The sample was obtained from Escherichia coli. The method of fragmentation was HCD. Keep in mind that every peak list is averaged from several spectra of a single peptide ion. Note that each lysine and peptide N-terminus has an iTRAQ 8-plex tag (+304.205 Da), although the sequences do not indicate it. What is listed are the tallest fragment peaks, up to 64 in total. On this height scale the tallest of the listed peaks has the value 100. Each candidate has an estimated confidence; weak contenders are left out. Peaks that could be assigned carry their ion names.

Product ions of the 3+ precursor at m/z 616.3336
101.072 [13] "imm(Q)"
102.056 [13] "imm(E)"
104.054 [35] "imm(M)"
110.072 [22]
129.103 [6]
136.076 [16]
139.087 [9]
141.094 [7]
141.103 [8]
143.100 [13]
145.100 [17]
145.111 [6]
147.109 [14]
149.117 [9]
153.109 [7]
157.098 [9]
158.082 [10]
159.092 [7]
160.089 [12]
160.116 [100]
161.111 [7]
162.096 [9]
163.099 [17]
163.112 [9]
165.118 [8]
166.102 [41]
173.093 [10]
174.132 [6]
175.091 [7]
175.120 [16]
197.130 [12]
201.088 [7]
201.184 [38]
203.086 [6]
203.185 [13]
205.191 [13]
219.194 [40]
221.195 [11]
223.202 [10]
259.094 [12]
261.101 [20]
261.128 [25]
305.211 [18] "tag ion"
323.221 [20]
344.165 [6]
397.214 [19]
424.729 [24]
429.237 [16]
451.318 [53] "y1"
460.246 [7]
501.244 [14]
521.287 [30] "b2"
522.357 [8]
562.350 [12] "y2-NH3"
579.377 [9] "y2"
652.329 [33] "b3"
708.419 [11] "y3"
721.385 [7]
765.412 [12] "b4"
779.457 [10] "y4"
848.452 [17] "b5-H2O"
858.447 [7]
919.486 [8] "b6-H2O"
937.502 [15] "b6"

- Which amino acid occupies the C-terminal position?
  Residue: lysine (K).

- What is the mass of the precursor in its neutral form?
  1845.979 Da, where the mass equals 3 times (m/z − 1.00728).

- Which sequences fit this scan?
  TDMLTAMAEQK
ID confidence: firm, 99%

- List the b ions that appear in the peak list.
  b2, b3, b4 and b6.

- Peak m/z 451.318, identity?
  m/z 451.318: y1, the last residue (K), charge 1+.